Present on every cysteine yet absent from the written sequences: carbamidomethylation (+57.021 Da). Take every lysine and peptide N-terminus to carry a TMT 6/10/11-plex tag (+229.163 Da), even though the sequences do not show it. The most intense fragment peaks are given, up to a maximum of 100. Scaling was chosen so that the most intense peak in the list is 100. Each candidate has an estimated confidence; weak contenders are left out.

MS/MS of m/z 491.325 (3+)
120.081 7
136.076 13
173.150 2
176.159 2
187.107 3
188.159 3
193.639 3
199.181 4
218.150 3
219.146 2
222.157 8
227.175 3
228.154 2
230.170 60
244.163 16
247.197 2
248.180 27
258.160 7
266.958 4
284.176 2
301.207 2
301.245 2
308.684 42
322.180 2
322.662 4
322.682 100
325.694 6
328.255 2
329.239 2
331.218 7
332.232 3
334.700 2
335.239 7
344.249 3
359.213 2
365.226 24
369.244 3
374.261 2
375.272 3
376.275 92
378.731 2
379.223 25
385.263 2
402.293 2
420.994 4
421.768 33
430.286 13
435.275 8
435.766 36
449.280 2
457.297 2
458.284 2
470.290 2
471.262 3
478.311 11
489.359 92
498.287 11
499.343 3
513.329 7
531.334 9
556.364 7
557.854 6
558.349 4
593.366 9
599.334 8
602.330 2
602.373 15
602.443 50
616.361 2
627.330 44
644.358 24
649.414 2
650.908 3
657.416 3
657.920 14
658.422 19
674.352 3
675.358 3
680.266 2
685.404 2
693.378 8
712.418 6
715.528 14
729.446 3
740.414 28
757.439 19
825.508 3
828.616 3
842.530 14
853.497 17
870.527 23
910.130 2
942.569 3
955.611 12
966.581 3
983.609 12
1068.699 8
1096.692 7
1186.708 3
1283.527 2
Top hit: REELLLLK 99%
Bond coverage: 7 of 7; Species: Homo sapiens; Observed mass: 1470.953 Da; Residues the ladder does not order: none
Identified fragments: {"y1": 376.275, "y2": 489.359, "y3": 602.443, "y4": 715.528, "y5": 828.616, "b1^2": 193.639, "b2^2": 258.160, "b3": 644.358, "b3^2": 322.682, "b4": 757.439, "b4^2": 379.223, "b5": 870.527, "b5^2": 435.766, "b6": 983.609, "b7": 1096.692, "b2-17": 498.287, "b3-17": 627.330, "b4-17": 740.414, "b5-17": 853.497, "b6-17": 966.581, "a3": 616.361, "a4": 729.446, "a5": 842.530, "a6": 955.611, "a7": 1068.699, "internal-LL-28": 199.181, "internal-LL": 227.175, "cleaved tag": 230.170}

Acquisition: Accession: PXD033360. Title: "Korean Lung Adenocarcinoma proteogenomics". The specimen is from Homo sapiens. Cleavage enzyme: trypsin. Acquisition details: instrument Q Exactive, fragmentation HCD.